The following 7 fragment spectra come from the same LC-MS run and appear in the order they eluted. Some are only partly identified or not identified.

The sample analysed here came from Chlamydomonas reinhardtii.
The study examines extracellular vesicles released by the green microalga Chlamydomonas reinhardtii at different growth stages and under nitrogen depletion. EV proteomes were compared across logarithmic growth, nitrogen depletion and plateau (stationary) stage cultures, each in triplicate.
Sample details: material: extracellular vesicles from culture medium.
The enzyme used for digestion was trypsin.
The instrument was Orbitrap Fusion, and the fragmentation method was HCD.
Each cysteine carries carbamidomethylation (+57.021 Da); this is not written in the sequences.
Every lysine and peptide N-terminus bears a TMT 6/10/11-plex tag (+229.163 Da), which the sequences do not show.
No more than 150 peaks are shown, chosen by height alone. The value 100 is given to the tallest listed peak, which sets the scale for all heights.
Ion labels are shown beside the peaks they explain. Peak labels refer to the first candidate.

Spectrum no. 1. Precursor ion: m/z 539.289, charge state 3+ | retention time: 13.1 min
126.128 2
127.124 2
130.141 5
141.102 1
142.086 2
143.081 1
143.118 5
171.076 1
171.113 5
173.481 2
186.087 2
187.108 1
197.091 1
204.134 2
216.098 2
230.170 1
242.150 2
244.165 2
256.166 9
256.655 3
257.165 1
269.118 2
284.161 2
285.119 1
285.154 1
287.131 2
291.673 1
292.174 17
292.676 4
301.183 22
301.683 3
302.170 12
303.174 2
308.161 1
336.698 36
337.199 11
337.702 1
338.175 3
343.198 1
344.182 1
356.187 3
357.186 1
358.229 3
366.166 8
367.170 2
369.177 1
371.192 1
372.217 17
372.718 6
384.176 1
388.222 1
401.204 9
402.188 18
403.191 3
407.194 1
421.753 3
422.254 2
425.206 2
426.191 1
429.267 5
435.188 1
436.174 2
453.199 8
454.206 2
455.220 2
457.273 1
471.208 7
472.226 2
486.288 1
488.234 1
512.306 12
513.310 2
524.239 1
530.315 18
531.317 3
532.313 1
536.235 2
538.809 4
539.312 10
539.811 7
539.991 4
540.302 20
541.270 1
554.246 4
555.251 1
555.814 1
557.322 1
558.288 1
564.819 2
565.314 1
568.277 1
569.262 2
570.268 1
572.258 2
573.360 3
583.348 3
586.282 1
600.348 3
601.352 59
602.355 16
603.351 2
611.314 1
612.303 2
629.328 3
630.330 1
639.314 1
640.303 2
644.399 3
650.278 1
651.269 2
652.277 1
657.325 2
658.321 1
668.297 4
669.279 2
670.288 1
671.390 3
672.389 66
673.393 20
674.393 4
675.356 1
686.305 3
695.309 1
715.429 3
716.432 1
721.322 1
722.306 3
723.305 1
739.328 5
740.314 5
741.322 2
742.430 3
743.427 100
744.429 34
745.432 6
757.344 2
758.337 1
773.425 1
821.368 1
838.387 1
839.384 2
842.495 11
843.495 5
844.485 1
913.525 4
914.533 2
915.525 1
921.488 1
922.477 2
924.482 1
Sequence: not identified
Precursor neutral mass: 1614.845 Da

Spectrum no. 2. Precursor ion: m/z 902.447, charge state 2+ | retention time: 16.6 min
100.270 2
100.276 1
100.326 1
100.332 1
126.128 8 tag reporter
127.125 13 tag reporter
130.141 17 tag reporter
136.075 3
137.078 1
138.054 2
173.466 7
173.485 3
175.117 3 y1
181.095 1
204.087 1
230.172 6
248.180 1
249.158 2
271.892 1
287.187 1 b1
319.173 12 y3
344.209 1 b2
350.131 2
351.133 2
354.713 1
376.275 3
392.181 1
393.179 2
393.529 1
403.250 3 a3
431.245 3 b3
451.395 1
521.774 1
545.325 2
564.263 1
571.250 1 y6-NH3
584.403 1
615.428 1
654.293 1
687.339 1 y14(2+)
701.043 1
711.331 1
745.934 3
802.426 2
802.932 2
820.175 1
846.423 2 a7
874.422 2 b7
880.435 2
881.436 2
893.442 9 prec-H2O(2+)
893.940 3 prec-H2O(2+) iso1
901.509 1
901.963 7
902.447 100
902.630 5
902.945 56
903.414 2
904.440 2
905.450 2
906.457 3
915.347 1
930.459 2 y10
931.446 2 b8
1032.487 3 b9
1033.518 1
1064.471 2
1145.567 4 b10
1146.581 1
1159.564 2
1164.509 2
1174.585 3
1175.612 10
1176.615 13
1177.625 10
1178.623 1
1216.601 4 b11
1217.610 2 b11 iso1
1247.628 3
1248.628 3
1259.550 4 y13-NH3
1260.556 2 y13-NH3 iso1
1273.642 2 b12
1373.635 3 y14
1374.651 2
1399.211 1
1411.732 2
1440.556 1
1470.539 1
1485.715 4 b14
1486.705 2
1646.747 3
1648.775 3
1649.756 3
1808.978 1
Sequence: GGSPW(+31.99)GAGTLAGPDGSR 85%
PTMs: dioxidation on W5; Precursor neutral mass: 1802.879 Da

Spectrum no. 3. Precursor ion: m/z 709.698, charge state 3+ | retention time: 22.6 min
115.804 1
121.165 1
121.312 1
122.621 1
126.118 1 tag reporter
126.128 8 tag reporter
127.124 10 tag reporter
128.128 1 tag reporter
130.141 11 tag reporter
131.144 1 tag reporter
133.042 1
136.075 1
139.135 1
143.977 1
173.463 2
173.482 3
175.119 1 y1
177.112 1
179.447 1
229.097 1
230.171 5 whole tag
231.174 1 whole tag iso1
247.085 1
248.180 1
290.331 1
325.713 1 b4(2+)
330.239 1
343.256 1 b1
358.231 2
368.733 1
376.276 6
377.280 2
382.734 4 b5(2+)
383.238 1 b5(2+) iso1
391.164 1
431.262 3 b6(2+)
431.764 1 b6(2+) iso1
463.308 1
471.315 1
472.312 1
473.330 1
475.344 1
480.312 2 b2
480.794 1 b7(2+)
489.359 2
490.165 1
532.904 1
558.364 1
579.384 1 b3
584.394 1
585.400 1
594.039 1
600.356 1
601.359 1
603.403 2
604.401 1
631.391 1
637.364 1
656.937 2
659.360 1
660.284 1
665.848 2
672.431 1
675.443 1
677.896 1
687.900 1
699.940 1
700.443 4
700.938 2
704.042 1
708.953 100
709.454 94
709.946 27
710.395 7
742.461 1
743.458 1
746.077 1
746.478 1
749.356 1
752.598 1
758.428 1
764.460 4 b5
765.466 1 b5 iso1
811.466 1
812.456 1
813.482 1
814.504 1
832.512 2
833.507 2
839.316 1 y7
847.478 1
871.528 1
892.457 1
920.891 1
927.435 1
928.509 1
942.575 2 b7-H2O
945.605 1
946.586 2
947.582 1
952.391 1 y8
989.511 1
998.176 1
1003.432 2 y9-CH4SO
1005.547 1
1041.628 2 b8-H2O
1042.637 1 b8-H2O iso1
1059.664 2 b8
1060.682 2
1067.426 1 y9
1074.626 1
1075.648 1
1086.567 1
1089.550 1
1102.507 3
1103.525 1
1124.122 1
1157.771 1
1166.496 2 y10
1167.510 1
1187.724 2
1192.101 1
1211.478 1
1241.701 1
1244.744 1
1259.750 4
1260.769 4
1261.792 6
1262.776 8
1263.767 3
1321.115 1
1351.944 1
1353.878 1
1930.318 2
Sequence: IHVANPVVDLDGDEM(+15.99)TR picked at isotope +1 99%
PTMs: oxidation on M15; Precursor neutral mass: 2126.072 Da (M+1 peak)

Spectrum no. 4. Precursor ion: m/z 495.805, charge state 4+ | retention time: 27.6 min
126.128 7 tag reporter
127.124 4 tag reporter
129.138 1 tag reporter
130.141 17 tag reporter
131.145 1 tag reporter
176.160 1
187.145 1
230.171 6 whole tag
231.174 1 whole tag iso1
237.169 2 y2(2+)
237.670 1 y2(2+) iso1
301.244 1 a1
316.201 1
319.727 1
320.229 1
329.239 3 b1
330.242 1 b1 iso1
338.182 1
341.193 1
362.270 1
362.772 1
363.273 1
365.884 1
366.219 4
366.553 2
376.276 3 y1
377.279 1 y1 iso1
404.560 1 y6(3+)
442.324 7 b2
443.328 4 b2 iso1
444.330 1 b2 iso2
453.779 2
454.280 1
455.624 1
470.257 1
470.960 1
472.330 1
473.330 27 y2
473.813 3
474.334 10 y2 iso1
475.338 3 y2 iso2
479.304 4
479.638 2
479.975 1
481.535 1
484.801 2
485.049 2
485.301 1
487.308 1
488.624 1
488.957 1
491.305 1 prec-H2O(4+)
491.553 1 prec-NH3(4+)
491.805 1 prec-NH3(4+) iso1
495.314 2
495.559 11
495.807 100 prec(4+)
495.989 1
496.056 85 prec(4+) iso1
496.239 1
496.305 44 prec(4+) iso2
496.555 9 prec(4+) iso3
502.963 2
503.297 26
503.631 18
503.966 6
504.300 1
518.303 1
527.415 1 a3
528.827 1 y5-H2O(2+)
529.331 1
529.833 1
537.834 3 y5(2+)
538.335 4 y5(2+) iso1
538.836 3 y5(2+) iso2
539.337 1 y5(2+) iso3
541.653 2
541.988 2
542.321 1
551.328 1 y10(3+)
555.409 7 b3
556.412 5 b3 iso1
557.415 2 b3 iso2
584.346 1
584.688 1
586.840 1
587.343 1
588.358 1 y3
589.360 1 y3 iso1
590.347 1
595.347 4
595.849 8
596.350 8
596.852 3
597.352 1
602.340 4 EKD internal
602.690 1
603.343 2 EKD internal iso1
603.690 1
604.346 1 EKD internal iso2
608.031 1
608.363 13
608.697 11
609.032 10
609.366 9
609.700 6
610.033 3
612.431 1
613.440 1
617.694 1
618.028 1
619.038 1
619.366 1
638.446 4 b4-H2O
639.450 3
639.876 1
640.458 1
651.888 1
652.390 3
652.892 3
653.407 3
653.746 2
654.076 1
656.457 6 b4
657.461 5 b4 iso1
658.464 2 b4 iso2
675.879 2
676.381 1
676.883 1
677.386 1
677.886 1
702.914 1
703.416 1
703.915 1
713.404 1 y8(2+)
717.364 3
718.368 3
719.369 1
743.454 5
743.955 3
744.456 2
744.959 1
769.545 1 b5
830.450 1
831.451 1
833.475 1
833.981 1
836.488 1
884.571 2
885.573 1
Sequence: VLLTLDEKDPK with a sodium ion in place of a proton (+21.982 Da) (unlocalised) 90%
Precursor neutral mass: 1979.191 Da

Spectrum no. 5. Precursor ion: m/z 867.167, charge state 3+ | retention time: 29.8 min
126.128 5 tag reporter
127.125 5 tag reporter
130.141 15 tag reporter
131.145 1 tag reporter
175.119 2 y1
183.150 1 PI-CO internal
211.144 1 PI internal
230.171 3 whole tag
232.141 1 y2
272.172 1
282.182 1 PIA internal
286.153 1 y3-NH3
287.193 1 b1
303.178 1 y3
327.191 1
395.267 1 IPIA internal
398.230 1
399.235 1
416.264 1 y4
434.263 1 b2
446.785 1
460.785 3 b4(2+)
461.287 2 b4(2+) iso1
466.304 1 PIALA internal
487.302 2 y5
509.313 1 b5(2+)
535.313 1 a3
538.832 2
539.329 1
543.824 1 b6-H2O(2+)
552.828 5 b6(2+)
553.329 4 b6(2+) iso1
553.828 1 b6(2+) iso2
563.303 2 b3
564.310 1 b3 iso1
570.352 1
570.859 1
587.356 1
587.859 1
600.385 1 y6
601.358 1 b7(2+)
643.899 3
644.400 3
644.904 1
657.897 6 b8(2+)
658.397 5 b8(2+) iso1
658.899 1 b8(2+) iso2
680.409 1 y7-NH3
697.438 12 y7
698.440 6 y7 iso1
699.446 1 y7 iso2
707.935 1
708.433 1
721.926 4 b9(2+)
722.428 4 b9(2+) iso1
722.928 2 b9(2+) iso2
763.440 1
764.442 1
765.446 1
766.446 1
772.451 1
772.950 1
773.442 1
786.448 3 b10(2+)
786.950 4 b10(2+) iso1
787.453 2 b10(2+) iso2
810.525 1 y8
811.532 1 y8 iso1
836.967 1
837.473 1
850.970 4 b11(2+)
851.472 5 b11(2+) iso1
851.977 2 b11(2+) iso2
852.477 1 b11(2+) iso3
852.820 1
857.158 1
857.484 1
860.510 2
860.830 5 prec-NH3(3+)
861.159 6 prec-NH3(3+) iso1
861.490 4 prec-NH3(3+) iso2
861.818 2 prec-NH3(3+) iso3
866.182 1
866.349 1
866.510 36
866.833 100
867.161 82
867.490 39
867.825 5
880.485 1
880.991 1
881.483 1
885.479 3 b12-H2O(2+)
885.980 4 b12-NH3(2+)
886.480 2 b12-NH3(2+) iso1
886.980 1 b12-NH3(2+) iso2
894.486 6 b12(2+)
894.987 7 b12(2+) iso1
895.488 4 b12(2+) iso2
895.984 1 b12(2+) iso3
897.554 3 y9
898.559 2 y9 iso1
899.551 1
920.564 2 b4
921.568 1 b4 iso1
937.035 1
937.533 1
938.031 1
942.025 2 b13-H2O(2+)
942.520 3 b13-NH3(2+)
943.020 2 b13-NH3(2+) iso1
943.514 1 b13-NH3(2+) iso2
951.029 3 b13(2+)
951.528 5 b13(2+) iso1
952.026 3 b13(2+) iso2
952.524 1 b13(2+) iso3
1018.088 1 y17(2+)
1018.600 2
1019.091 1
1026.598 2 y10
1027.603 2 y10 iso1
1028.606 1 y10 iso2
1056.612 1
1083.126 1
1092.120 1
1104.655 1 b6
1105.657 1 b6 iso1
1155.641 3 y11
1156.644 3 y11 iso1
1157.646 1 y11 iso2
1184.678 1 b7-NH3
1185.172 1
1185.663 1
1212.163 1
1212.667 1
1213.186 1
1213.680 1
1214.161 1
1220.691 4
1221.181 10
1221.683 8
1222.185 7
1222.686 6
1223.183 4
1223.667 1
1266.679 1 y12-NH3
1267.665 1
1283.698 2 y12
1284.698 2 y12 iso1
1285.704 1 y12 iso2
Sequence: GFEKPSPIQEESIPIALAGR picked at isotope +2 99%
PTMs: only the fixed ones; Precursor neutral mass: 2598.479 Da (M+2 peak)

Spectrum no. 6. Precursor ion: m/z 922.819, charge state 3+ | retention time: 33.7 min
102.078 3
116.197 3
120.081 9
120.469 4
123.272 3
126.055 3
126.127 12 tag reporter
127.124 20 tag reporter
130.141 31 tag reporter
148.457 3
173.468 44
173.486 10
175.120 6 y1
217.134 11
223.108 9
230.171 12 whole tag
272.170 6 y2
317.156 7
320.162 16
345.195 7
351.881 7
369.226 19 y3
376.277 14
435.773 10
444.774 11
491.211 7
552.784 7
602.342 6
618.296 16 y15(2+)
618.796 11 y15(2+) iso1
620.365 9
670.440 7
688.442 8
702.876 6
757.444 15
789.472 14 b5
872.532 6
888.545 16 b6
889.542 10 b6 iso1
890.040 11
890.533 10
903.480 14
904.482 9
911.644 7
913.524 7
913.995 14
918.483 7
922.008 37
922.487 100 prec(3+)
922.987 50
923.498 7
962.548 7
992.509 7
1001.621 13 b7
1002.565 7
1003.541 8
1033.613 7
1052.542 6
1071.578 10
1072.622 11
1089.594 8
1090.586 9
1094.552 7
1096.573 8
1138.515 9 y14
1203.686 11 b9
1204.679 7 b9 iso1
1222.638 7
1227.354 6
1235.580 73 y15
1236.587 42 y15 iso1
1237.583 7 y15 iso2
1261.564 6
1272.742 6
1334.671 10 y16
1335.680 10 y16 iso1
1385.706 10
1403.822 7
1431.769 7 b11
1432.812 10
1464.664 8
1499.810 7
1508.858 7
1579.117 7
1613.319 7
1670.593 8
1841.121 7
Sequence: VVLM(+15.99)TVLSDVEVPGGGGGGGGPSEPPR picked at isotope +1 90%
PTMs: oxidation on M4; Precursor neutral mass: 2765.435 Da (M+1 peak)

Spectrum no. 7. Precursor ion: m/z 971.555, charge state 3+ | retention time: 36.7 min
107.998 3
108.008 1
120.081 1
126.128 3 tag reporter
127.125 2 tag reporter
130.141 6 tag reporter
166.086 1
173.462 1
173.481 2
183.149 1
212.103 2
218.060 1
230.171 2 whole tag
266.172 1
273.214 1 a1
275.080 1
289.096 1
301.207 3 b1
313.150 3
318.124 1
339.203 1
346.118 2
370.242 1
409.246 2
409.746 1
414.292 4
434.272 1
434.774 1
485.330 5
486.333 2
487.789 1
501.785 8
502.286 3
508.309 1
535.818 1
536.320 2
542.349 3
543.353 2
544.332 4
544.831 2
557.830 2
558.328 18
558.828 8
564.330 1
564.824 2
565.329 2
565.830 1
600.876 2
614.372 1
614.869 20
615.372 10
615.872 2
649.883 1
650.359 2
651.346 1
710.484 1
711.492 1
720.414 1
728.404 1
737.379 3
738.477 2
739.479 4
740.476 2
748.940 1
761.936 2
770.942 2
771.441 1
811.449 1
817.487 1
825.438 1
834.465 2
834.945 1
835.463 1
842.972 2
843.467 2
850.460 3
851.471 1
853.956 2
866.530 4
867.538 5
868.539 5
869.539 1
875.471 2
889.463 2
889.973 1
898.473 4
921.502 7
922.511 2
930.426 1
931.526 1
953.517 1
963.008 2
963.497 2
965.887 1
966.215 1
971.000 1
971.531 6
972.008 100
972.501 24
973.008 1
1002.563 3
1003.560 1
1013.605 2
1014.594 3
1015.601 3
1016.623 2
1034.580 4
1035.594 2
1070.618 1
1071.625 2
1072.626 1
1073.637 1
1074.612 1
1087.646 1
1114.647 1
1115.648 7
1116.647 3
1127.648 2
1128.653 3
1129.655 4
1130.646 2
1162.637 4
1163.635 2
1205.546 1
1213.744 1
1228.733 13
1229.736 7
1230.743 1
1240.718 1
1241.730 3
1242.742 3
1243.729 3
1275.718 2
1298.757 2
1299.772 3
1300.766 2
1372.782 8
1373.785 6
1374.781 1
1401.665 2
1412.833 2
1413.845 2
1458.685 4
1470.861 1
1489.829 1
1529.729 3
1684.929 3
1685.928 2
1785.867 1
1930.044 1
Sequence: AGTATTATAAPATAAAVRGRGGKPATR picked at isotope +1 60%
Precursor neutral mass: 2911.643 Da (M+1 peak)